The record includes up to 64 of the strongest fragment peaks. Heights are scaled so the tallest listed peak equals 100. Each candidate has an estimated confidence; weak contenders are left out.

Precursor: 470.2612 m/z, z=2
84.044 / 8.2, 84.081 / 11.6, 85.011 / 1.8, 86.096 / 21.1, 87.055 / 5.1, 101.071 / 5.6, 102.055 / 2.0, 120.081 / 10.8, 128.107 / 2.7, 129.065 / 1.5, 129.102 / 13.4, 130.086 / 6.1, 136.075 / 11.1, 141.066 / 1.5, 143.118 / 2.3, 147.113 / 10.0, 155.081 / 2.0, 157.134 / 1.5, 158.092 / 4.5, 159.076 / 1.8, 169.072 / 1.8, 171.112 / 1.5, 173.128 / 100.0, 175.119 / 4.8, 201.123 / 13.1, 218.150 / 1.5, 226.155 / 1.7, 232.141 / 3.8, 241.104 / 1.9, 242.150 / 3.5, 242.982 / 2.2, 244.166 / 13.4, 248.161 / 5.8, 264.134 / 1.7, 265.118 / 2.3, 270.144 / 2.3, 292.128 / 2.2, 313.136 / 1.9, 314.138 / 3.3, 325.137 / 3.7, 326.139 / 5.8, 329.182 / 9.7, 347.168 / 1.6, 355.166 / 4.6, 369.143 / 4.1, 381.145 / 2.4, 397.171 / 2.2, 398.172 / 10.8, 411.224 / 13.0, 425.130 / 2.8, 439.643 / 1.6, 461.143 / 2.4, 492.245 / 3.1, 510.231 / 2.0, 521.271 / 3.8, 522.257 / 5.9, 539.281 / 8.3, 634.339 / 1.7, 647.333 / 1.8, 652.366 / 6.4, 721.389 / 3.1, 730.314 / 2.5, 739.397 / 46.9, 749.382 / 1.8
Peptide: SLSLQYTK (confidence 99%)
PTMs: none | Elemental formula: C42H70N10O14 | Precursor mass error: +0.6 ppm | Bond coverage: 6 of 7 | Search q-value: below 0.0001 | Order not fixed by the main ion series: S1-L2
Assigned peaks: 173.13 = a2, 739.40 = y6, 86.10 = L/I immonium, 129.10 = y1-H2O, 201.12 = b2, 411.22 = y3, 84.08 = K-NH3 immonium, 136.08 = Y immonium, 147.11 = y1, 329.18 = int(SLQ), 539.28 = y4, 84.04 = Q-NH3 immonium, 652.37 = y5, 130.09 = y1-NH3, 522.26 = y4-NH3, 248.16 = y2, 101.07 = Q immonium, 521.27 = y4-H2O, 242.15 = int(LQ), 492.25 = int(SLQY), 721.39 = y6-H2O, 265.12 = int(YT), 270.14 = y4^2, 292.13 = int(QY), 264.13 = int(QY-CO)

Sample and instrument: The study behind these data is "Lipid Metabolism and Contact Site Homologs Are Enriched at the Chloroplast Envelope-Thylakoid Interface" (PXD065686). In terms of species, the sample is from Lathyrus oleraceus. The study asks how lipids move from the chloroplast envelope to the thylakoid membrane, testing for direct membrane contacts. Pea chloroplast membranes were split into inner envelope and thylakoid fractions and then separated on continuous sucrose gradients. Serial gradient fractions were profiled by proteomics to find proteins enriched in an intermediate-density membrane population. Conditions of this sample: material: chloroplast membrane fraction; extract: sucrose gradient membrane fraction, in-gel tryptic digest. Digestion protease: trypsin. The instrument in this experiment was Orbitrap Eclipse.